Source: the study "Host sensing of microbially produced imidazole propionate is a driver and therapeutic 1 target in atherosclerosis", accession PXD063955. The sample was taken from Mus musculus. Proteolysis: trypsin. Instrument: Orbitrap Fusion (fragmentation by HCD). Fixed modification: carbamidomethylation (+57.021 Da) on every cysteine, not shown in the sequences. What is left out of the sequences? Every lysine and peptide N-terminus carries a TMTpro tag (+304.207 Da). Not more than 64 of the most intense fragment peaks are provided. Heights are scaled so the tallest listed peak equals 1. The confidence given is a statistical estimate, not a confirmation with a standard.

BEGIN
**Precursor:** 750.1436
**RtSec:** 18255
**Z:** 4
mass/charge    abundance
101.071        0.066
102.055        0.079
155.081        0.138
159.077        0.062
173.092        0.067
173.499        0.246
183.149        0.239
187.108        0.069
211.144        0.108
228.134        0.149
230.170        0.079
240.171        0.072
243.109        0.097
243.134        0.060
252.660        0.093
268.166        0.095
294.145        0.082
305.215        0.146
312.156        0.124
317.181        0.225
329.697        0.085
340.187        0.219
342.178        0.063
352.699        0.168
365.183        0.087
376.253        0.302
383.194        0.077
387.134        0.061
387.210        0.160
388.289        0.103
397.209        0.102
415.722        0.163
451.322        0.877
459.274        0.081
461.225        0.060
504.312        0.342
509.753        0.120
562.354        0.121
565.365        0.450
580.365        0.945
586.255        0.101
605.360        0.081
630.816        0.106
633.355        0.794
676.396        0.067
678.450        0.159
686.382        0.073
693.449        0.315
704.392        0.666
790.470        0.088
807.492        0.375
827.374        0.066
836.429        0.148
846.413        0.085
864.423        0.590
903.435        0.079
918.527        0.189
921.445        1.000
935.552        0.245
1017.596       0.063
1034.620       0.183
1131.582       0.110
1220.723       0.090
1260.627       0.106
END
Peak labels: y1 +K 451.322, y2 +E 580.365, y3 +L 693.449, y4 +N 807.492, y5 +Q 935.552, y6 +V 1034.620, y8 +SV 1220.723, b1 +A 376.253, b2 +Q 504.312, b3 +E 633.355, b4 +A 704.392, b5 +C 864.423, b6 +G 921.445, b8 +PL 1131.582, b9 +E 1260.627, y2-H2O 562.354, y4-NH3 790.470, y5-NH3 918.527, y5-H2O++ 459.274, y6-NH3 1017.596, b4-H2O 686.382, b5-H2O 846.413, b6-H2O 903.435, a3 605.360, a4 676.396, a5 836.429, int GP 155.081, int SA 159.077, int PL-CO 183.149, int SV 187.108, int PL 211.144, int VQ 228.134, int QN 243.109, int LE 243.134, int GPL 268.166, int PLE 340.187, int VQN 342.178, int GPLE 397.209, int PLEMD 586.255, Q immonium 101.071, E immonium 102.055, tag ion 305.215
Top hit: AQEACGPLEMDSALSVVQNLEK
Match confidence: 99%
Could also be: none found
Modifications: only the fixed ones
Chemical formula: C115[13C]14H215N29[15N]4O43S2
Calculated mass: 2996.5444 Da
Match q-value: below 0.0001
From protein: Talin-1 (Tln1, P26039)
Position in protein: 1041-1062
Order not fixed by the main ion series: P7-L8, M10-L14, S15-V16